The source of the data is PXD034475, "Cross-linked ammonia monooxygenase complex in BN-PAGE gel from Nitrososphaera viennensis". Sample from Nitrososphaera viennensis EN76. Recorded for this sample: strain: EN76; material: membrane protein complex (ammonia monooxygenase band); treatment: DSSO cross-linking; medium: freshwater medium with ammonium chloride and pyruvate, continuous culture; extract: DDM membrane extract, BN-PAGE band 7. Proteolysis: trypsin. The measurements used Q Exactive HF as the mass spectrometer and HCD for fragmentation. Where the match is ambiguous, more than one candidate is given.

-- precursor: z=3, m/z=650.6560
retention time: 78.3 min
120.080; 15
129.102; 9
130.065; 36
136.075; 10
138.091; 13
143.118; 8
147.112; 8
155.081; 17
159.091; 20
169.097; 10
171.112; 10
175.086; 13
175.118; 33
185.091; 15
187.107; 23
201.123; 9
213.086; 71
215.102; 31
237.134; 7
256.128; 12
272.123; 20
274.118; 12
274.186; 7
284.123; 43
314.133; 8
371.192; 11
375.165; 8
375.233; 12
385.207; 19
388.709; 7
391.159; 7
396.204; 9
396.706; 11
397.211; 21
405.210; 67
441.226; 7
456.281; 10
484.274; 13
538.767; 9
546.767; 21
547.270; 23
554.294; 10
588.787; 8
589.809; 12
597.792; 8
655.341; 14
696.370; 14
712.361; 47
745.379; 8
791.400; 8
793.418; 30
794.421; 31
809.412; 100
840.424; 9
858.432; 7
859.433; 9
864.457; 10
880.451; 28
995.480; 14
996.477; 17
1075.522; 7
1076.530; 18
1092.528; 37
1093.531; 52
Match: no confident match
Observed mass: 1948.946 Da